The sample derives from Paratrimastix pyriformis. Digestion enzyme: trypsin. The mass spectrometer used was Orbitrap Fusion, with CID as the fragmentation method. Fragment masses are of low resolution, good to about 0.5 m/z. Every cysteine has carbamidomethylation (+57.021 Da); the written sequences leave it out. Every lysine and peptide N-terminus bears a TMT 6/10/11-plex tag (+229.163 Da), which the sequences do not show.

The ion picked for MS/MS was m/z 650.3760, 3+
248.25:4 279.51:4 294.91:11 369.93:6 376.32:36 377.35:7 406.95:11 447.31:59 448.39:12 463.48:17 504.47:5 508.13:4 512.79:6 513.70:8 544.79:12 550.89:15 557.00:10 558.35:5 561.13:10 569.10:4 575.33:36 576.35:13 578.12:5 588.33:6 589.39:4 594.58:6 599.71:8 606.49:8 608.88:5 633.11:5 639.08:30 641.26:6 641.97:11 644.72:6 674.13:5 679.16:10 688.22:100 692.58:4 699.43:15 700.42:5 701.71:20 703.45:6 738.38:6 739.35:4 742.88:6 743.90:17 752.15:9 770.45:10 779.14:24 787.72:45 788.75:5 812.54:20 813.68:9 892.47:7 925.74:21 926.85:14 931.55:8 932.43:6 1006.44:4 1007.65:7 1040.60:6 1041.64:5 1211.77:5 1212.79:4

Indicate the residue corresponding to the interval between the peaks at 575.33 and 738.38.
A residue mass of 163.06, that of tyrosine (Y), matches the observed gap of 163.05.

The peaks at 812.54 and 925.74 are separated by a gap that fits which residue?
Observed difference: 113.20. Matching residue: leucine or isoleucine (L/I). Residue mass: 113.08.

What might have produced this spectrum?
1) LENILIDGNYQAK	near certain

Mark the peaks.
y4 2+ = 369.93, y1 = 376.32, y1 isotope = 377.35, b5 2+ = 406.95, y2 = 447.31, y2 isotope = 448.39, b6 2+ = 463.48, y7 2+ = 512.79, y3 = 575.33, y3 isotope = 576.35, b9 2+ = 606.49, b10-H2O 2+ = 679.16, b10 2+ = 688.22, b4 = 699.43, b4 isotope = 700.42, y4 = 738.38, b11-H2O 2+ = 742.88, b11 2+ = 752.15, b12 2+ = 787.72, b5 = 812.54, b5 isotope = 813.68, y6-NH3 = 892.47, b6 = 925.74, b6 isotope = 926.85, b7 = 1040.60, b7 isotope = 1041.64, b9 = 1211.77, b9 isotope = 1212.79

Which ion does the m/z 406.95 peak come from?
The peak at m/z 406.95 is assigned to b5 2+, which represents the first 5 residues (LENIL), charge 2+.

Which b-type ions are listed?
b4, b5, b6, b7, b9, b10, b11 and b12.

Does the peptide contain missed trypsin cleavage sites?
No missed sites.

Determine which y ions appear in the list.
y1, y2, y3, y4 and y7.